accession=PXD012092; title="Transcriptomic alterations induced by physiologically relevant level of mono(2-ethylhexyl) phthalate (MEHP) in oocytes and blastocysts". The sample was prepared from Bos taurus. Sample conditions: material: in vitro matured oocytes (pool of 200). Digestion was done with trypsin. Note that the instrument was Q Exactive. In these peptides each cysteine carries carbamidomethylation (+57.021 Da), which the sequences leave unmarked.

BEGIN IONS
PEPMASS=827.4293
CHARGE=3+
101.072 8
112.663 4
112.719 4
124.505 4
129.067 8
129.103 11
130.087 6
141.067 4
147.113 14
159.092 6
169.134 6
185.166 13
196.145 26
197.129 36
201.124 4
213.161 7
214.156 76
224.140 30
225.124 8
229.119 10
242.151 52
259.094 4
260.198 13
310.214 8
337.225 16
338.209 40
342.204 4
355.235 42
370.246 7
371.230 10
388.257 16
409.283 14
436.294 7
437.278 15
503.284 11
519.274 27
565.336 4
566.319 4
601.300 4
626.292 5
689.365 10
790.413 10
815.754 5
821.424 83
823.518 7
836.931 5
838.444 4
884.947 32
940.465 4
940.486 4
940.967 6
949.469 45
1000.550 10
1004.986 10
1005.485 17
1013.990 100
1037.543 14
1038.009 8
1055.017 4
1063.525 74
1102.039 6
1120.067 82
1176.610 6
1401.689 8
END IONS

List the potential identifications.
QLLVEENPRPGCSPLTWDQLK (almost certain)

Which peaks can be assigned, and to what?
y1 147.113 | y2 260.198 | y3 388.257 | y4 503.284 | y5 689.365 | y6 790.413 | y8 1000.550 | y12 1401.689 | y15^2+ 884.947 | y16^2+ 949.469 | y17^2+ 1013.990 | y18^2+ 1063.525 | y19^2+ 1120.067 | y20^2+ 1176.610 | b2 242.151 | b3 355.235 | y1-18 129.103 | y1-17 130.087 | y3-18 370.246 | y3-17 371.230 | y16-18^2+ 940.465 | y17-18^2+ 1004.986 | y17-17^2+ 1005.485 | y18-17^2+ 1055.017 | b2-18 224.140 | b2-17 225.124 | b3-18 337.225 | b3-17 338.209 | b4-18 436.294 | b4-17 437.278 | b5-18 565.336 | b5-17 566.319 | b15-18^2+ 836.931 | b18-18^2+ 1038.009 | b19-18^2+ 1102.039 | a1 101.072 | a2 214.156 | prec-18^3+ 821.424 | internal-LV-28 185.166 | internal-VE-28 201.124 | internal-LV 213.161 | internal-VE 229.119 | internal-EE 259.094 | internal-LVE 342.204 | Imm-W 159.092 | y16-18^2+ isotope 940.967

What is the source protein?
NLR family pyrin domain containing 8 (NLRP8, E1BL33), residues 59 to 79.

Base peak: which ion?
The peak at m/z 1013.990 comes from y17^2+, that is, the last 17 residues (EENPRPGCSPLTWDQLK), charge 2+.